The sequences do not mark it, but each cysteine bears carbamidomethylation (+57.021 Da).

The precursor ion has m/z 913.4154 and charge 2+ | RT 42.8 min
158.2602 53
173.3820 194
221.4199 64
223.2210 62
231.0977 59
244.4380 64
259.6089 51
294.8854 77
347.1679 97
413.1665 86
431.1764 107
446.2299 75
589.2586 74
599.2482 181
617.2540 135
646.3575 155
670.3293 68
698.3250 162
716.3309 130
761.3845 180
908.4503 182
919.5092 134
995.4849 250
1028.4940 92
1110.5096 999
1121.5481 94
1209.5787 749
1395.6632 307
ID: ETAEWVDSFDSLVDGR, probability 99%
Elemental formula: C79H116N20O30
Calculated monoisotopic mass: 1824.8166 Da
Precursor mass error: -0.2 ppm
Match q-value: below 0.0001
Protein match: Pyruvate dehydrogenase E1 component (aceE, A0A0D8FY29)
Organism: Ferrimicrobium acidiphilum
Precursor neutral mass: 1824.816 Da
Termini: one end was not made by the enzyme
Interpreted peaks:
- y3, 347.17
- y4, 446.23
- y6, 646.36
- y7, 761.38
- y8, 908.45
- y9, 995.48
- y10, 1110.51
- y11, 1209.58
- y12, 1395.66
- y12 2+, 698.33
- b2, 231.10
- b4, 431.18
- b5, 617.25
- b6, 716.33
- b4-H2O, 413.17
- b5-H2O, 599.25

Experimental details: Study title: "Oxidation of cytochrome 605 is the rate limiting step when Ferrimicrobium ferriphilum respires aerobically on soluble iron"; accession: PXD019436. Organism: Ferrimicrobium acidiphilum DSM 19497. Experimental condition: strain: DSM 19497; material: cells. The digest was prepared with trypsin. Instrument used: Orbitrap Fusion. Fragmentation used: HCD.